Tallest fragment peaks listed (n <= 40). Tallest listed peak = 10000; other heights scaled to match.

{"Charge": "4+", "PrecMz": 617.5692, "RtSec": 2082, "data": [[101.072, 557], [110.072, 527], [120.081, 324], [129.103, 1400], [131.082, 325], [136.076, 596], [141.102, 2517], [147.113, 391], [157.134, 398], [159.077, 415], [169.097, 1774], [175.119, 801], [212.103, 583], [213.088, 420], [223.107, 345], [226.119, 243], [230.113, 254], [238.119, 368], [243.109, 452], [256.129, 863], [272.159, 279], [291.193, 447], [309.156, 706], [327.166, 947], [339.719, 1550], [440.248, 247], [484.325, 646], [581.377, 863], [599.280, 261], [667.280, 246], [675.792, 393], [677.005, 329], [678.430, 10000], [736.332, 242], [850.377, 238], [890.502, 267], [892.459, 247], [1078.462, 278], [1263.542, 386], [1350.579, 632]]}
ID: PASAISGQNNNHSGNKPDPPPVLR
Estimated probability: 90%
Close rivals: none
Explained intensity: 79%
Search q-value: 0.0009
From protein: Ensconsin (MAP7, Q14244)
Precursor neutral mass: 2466.248 Da
Order not shown by the fragments: P1-A2, S6-K16, P17-D18, P21-L23
Identified fragments: 101.072: immonium Q, 110.072: immonium H, 131.082: internal AS-CO, 141.102: a2, 159.077: internal AS, 169.097: b2, 175.119: y1, 212.103: internal ASA-H2O, 213.088: internal PD, 230.113: internal ASA, 238.119: b3-H2O, 243.109: internal QN, 256.129: b3, 272.159: internal SAI, 291.193: y5^2, 309.156: b4-H2O, 327.166: b4, 339.719: y6^2, 440.248: b5, 484.325: y4, 581.377: y5, 678.430: y6, 890.502: y8

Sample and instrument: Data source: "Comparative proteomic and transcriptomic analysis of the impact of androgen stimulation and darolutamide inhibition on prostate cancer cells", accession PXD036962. Sampled organism(s): Homo sapiens. The sample: strain: VCaP; material: prostate cancer cell line. The protease used was trypsin. These are HCD spectra acquired on Q Exactive Plus.